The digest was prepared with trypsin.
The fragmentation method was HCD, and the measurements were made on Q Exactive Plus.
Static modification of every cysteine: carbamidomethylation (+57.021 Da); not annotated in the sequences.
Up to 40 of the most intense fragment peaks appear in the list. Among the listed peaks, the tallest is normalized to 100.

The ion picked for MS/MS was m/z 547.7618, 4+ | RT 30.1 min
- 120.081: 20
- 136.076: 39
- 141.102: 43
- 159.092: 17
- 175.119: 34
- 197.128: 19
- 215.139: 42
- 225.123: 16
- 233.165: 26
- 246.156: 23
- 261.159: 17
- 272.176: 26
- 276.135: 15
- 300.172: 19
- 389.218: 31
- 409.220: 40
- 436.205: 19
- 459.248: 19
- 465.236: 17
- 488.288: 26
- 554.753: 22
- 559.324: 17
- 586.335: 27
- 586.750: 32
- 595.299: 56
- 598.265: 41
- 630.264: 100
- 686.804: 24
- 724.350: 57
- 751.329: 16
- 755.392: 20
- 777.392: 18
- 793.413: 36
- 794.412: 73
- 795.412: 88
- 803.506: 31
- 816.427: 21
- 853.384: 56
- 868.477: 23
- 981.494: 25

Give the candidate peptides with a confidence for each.
IFQVAQELSGEDM[Oxidation]HQFHR (prob. 0.99)

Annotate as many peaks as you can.
- 120.081: Imm-F
- 175.119: y1
- 233.165: a2
- 261.159: b2
- 389.218: b3
- 436.205: y6^2
- 459.248: y3
- 488.288: b4
- 554.753: y9-CH4SO^2
- 559.324: b5
- 586.750: y9^2
- 598.265: y10-CH4SO^2
- 630.264: y10^2
- 686.804: y11^2
- 751.329: y12^2
- 816.427: b7

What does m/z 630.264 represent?
The peak at m/z 630.264 is the ion y10^2, which here means the last 10 residues (SGEDMHQFHR), charge 2+.

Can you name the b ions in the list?
b2, b3, b4, b5 and b7.

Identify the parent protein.
Translin-associated protein X (TSNAX, Q99598), residues 101 to 118.